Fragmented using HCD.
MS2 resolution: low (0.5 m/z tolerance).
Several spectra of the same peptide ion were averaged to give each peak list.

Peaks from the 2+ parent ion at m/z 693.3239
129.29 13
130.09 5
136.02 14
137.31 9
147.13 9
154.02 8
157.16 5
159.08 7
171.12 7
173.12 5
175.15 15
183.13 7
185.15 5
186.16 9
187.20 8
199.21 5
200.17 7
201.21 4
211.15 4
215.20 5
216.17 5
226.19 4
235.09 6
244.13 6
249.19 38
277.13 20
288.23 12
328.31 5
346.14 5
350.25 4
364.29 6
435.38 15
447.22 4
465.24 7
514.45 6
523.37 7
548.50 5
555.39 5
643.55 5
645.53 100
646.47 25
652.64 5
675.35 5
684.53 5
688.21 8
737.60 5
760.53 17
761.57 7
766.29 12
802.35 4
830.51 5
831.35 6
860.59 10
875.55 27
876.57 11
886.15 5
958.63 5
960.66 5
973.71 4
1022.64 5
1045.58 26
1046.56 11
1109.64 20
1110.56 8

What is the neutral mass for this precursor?
The calculation (m/z − 1.00728) × 2 returns 1384.633 Da.

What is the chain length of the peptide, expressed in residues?
It contains 11 residues.

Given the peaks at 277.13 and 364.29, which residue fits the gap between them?
The gap is 87.16, which matches serine (S), residue mass 87.03.

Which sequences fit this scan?
FESM(+15.99)DDPLFLR - secure, 99%

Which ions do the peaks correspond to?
{"157.16": "y(1)-H2O+", "175.15": "y(1)+", "249.19": "a(2)+", "277.13": "b(2)+", "288.23": "y(2)+", "346.14": "b(3)-H2O+", "364.29": "b(3)+", "435.38": "y(3)+", "548.50": "y(4)+", "555.39": "y(9)++", "645.53": "y(5)+", "646.47": "y(5)+ 13C", "684.53": "precursor-H2O++", "760.53": "y(6)+", "761.57": "y(6)+ 13C", "875.55": "y(7)+", "876.57": "y(7)+ 13C", "1022.64": "y(8)+", "1109.64": "y(9)+", "1110.56": "y(9)+ 13C"}

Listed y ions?
y1, y2, y3, y4, y5, y6, y7, y8 and y9.

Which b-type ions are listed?
b2 and b3.

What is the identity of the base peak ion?
The ion y(5)+ accounts for m/z 645.53: the last 5 residues (PLFLR), charge 1+.

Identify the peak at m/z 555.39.
The ion y(9)++ accounts for m/z 555.39: the last 9 residues (SMDDPLFLR), charge 2+.